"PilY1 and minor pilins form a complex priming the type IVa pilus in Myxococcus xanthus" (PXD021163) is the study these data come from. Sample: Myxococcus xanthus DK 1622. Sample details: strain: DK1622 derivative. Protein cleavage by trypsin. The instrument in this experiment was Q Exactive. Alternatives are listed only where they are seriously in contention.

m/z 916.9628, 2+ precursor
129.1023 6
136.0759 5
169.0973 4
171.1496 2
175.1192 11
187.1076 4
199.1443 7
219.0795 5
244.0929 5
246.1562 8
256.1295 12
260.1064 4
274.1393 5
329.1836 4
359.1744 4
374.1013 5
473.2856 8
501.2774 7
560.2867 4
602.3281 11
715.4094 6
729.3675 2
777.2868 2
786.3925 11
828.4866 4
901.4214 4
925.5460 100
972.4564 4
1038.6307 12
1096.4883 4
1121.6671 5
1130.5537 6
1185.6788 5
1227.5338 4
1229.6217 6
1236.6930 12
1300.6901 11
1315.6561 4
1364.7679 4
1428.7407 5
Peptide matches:
- VSSMQDM[+15.9949]IPLLEQVAR (0.99)
Mods: oxidation on M7
Molecular formula: C77H133N21O26S2
Calculated monoisotopic mass: 1831.9172 Da
Precursor error: -3.4 ppm
Bonds covered: 12 of 15
From protein: Chaperonin GroEL 1 (groEL1, Q1D3Y5)
Position in protein: 227-242
Organism: Myxococcus xanthus
Precursor neutral mass: 1831.911 Da
Fragment matches:
169.0973  b2-H2O
175.1192  y1
187.1076  b2
219.0795  internal SM
244.0929  internal QD
246.1562  y2
256.1295  b3-H2O
260.1064  internal MQ
274.1393  b3
473.2856  y4
602.3281  y5
715.4094  y6
777.2868  b7-H2O
828.4866  y7
925.5460  y8
1038.6307  y9
1121.6671  y10-CH4SO
1236.6930  y11-CH4SO
1300.6901  y11
1428.7407  y12